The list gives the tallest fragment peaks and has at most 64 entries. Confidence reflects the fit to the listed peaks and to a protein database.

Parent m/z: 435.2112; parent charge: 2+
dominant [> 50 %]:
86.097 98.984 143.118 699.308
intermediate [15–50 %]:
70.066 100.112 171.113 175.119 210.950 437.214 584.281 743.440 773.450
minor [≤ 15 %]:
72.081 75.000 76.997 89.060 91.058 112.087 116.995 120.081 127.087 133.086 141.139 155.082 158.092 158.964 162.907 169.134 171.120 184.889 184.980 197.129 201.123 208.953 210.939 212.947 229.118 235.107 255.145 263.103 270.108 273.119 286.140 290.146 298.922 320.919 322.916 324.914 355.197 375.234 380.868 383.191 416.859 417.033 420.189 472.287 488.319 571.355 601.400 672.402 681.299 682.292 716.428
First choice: GLDFFDR (confidence 99%)
Mods: none
Intensity explained: 44%
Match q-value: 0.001
From protein: Putative peptidase M50 (NVIE_006490, A0A060HH13)
Position in protein: 23-29
Protein's organism: Nitrososphaera viennensis
Cleavage: one end was not made by the enzyme
Stretches of unproven order: G1-L2
Peak annotations: 143.12 [a2]; 699.31 [y5]; 86.10 [immonium L/I]; 584.28 [y4]; 175.12 [y1]; 171.11 [b2]; 437.21 [y3]; 120.08 [immonium F]; 235.11 [int. DF-CO]; 286.14 [b3]; 290.15 [y2]; 263.10 [int. DF]; 273.12 [y2-NH3]; 158.09 [y1-NH3]; 229.12 [int. LD]; 420.19 [y3-NH3]; 112.09 [immonium R-NH3]; 201.12 [int. LD-CO]; 681.30 [y5-H2O]

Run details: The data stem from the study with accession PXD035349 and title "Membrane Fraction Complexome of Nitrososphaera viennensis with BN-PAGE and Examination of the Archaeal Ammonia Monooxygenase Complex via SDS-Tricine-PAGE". Source species: Nitrososphaera viennensis EN76. Experimental condition: strain: EN76; material: membrane fraction; medium: freshwater medium with ammonium chloride and pyruvate; setting: continuous bioreactor culture; extract: n-dodecyl-beta-D-maltoside solubilised membrane proteins, gel bands. Proteolytic enzyme: trypsin. The mass spectrometer used for acquisition was Q Exactive HF. Fragment m/z values are singly charged equivalents where a charge could be assigned, and as recorded otherwise.